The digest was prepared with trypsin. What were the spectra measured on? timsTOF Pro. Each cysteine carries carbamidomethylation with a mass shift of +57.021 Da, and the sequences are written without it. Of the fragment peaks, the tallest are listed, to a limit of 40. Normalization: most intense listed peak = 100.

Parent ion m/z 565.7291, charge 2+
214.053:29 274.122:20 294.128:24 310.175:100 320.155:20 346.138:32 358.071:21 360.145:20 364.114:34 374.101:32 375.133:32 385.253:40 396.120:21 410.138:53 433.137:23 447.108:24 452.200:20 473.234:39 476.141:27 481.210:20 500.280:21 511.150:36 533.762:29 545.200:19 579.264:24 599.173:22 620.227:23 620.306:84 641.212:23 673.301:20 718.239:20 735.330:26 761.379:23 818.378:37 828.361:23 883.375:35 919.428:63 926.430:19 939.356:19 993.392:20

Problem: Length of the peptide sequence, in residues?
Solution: Residue count: 8.

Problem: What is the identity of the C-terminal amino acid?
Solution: K, that is, lysine.

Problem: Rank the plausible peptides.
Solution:
1. M[Oxidation]TM[Oxidation]DFYYK (99%)

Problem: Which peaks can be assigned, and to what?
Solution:
310.175,y2
364.114,internal TM[Oxidation]D
396.120,b3
410.138,internal M[Oxidation]DF
473.234,y3
511.150,b4
620.306,y4
735.330,y5

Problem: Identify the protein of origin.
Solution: Complement C3 (LOC113049641, A0A6P6K6U1, Carassius auratus), residues 1367 to 1374.